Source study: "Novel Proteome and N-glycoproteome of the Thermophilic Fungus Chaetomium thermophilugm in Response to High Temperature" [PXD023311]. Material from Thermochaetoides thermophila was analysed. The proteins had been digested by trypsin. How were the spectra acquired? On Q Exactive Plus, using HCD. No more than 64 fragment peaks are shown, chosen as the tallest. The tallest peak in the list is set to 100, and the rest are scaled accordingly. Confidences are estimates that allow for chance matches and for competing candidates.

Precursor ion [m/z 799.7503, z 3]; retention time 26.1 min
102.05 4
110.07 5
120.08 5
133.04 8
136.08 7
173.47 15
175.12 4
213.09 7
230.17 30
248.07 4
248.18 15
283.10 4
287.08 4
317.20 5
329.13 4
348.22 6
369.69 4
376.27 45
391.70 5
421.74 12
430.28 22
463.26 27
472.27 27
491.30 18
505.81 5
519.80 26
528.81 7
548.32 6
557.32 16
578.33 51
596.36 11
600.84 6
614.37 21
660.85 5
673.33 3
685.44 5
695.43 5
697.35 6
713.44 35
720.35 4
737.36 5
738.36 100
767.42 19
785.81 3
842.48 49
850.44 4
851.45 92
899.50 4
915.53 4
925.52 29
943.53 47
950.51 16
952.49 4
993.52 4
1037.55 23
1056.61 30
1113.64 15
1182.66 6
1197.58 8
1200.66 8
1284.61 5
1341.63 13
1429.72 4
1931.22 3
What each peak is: 738.36 y4+; 851.45 y5+; 578.33 y3+; 842.48 b6+; 943.53 b7+; 376.27 y1+; 713.44 b5+; 230.17 cleaved tag; 1056.61 b8+; 925.52 b7-H2O+; 1037.55 y7+; 430.28 b2+; 614.37 b4+; 491.30 y2+; 950.51 y6+; 1113.64 b9+; 1341.63 y10+; 596.36 b4-H2O+; 1200.66 b10+; 1197.58 y8+; 133.04 immonium C(cam); 1182.66 b10-H2O+; 1284.61 y9+; 685.44 a5+; 317.20 b1+; 695.43 b5-H2O+; 248.07 int. SC[+57.0215]; 1429.72 b12-H2O+; 915.53 a7+; 369.69 y4++; 102.05 immonium E; 720.35 y4-H2O+
Suggested sequence: [+229.1629]-SLPSVETLGSC[+57.0215]SVIC[+57.0215]SDK[+229.1629] [0.99]
Modifications: a TMT 6/10/11-plex tag on the N-terminus, carbamidomethylation on C11, carbamidomethylation on C15 and a TMT 6/10/11-plex tag on K18 | Molecular formula: C95[13C]8H175N23[15N]2O35S2 | Calculated monoisotopic mass: 2396.2333 Da | Precursor mass error: -1.8 ppm | Bond coverage: 16 of 17 | Protein's organism: Chaetomium thermophilum | Stretches of unproven order: P3-S4